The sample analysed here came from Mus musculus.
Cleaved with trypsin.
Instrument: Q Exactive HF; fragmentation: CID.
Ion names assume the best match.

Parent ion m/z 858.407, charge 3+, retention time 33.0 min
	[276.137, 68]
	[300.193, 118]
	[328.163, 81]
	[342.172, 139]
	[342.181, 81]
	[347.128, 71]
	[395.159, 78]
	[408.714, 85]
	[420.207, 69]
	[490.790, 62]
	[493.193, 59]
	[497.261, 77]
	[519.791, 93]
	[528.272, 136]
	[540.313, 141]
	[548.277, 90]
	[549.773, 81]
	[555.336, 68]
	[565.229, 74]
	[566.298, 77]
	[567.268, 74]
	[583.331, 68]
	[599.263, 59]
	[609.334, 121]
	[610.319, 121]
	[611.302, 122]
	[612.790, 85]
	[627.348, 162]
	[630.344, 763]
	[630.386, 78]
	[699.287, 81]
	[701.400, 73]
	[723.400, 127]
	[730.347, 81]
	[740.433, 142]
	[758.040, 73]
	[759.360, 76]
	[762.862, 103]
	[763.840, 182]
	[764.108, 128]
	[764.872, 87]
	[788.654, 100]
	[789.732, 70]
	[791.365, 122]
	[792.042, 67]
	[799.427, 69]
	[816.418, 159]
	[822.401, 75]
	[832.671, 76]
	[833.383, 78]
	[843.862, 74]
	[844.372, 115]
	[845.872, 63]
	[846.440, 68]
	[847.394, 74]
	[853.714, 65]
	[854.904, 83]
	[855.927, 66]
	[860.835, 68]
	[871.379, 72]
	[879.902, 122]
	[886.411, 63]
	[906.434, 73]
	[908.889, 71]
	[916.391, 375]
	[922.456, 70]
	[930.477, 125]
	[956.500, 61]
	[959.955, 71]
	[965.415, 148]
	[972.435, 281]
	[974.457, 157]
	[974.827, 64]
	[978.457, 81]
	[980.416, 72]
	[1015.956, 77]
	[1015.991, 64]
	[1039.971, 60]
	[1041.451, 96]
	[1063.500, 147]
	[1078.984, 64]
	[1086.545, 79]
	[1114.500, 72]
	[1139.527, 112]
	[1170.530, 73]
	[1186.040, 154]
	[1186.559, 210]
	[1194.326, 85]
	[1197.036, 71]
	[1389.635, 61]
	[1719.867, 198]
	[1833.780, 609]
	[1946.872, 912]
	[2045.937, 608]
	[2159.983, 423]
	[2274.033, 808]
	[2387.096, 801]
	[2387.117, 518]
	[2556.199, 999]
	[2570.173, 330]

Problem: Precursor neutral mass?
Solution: A neutral mass of 2572.199 Da follows from (m/z − 1.00728) × 3.

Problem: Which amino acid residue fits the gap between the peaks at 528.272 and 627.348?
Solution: The two peaks differ by 99.076; this matches valine (V), residue mass 99.068.

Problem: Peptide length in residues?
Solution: 22 amino acid residues.

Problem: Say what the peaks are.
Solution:
- b3+, 300.193
- internal-NNV, 328.163
- y7++, 408.714
- y4+, 420.207
- b5+, 528.272
- b6-H2O+, 609.334
- b6-NH3+, 610.319
- b6+, 627.348
- y6+, 630.344
- b7-NH3+, 723.400
- b7+, 740.433
- y13++, 763.840
- y7+, 816.418
- y14++, 843.862
- y15-NH3++, 908.889
- y8+, 930.477
- y16-NH3++, 965.415
- b16++, 972.435
- y10-H2O+, 1114.500
- y12+, 1389.635
- y15+, 1833.780
- y16+, 1946.872
- y17+, 2045.937
- y18+, 2159.983
- y19+, 2274.033
- y20+, 2387.117

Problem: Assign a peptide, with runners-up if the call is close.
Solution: SVLNNVIFC[Carbamidomethyl]HQEDSNWPLSEGK [99%]

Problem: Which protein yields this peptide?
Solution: DNA repair protein RAD50 (Rad50, P70388), residues 149 to 170.

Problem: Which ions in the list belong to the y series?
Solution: y4, y6, y7, y8, y12, y13, y14, y15, y16, y17, y18, y19 and y20.

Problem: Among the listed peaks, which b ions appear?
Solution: b3, b5, b6, b7 and b16.